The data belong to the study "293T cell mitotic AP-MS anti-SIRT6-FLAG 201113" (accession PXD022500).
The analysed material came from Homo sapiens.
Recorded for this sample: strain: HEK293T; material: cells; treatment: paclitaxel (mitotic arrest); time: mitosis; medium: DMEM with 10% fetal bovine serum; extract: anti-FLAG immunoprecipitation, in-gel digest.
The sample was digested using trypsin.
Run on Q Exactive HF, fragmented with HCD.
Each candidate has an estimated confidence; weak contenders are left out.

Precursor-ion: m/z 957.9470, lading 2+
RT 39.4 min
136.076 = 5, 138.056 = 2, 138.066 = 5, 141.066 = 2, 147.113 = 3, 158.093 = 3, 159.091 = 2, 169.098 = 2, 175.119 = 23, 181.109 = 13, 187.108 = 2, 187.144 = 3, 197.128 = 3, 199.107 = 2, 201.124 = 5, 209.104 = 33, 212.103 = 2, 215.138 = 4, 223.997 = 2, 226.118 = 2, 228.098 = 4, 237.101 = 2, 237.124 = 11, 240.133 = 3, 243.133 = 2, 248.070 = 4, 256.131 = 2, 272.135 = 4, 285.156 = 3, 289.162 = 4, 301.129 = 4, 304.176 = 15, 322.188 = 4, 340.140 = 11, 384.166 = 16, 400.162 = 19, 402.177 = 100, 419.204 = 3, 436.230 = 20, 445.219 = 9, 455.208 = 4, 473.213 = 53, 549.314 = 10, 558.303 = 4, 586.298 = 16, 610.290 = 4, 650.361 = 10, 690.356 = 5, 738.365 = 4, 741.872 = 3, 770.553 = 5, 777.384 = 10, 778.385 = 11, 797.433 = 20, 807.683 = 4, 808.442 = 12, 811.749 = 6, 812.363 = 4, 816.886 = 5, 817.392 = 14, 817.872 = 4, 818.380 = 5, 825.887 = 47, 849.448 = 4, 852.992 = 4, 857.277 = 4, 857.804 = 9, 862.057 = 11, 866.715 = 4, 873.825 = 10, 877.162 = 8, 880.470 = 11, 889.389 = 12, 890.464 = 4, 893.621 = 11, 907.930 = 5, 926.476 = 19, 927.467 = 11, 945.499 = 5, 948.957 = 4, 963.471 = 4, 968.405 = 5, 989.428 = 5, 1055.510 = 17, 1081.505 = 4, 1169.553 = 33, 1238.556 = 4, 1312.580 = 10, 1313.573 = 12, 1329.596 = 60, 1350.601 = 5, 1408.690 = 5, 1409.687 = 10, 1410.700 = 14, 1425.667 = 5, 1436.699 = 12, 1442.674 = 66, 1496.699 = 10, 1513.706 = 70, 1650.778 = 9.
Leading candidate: TYHALC[+57.0215]NEEFTIFNR
P(correct): 0.99
Modified residues: carbamidomethylation on C6
Monoisotopic mass: 1913.8730 Da
Precursor error: +3.3 ppm
Share of listed intensity explained: 64%
Cleavages seen: 13 of 14
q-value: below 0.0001
From protein: Cohesin subunit SA-2 (STAG2, Q8N3U4)
Residues: 635-649
Species: Homo sapiens
Precursor neutral mass: 1913.879 Da
Peaks accounted for:
  175.119 y1
  289.162 y2
  436.230 y3
  549.314 y4
  650.361 y5
  797.433 y6
  926.476 y7
  1055.510 y8
  1169.553 y9
  1329.596 y10
  1442.674 y11
  1513.706 y12
  1650.778 y13
  825.887 y13²⁺
  402.177 b3
  473.213 b4
  586.298 b5
  158.093 y1-NH3
  272.135 y2-NH3
  419.204 y3-NH3
  1496.699 y12-NH3
  816.886 y13-H2O²⁺
  384.166 b3-H2O
  455.208 b4-H2O
  237.124 a2
  445.219 a4
  558.303 a5
  181.109 int HA-CO
  187.144 int TI-CO
  197.128 int TI-H2O
  209.104 int HA
  215.138 int TI
  301.129 int YH
  322.188 int HAL
  136.076 imm Y